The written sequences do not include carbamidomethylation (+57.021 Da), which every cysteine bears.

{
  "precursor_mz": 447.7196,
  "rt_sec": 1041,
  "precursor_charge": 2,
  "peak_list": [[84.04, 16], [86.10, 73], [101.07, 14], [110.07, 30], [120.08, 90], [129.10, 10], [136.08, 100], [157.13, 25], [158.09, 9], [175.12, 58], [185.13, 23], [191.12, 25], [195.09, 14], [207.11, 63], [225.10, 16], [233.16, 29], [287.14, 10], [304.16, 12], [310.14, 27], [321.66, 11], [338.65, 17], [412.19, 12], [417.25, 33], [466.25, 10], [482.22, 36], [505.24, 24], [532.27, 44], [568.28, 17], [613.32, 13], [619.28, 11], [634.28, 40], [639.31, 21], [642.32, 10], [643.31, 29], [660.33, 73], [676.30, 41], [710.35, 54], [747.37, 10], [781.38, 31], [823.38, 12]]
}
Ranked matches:
- AYQDLER (99%)
Modifications: none | Matched intensity: 46% | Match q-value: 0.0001 | Observed mass: 893.425 Da
Assigned peaks: immonium E-H2O at 84.04, immonium L/I at 86.10, immonium Q at 101.07, immonium Y at 136.08, y(1)-NH3 at 158.09, y(1) at 175.12, a(2) at 207.11, y(2)-NH3 at 287.14, y(2) at 304.16, y(5)-H2O++ at 321.66, y(3) at 417.25, y(4) at 532.27, y(5)-H2O at 642.32, y(5)-NH3 at 643.31, y(5) at 660.33

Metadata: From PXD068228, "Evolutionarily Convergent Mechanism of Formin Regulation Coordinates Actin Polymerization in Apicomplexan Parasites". Sample species: Toxoplasma gondii ME49. Recorded for this sample: strain: ME49; extract: in-gel tryptic digest. The protease here was trypsin. Note that the instrument was Orbitrap Eclipse.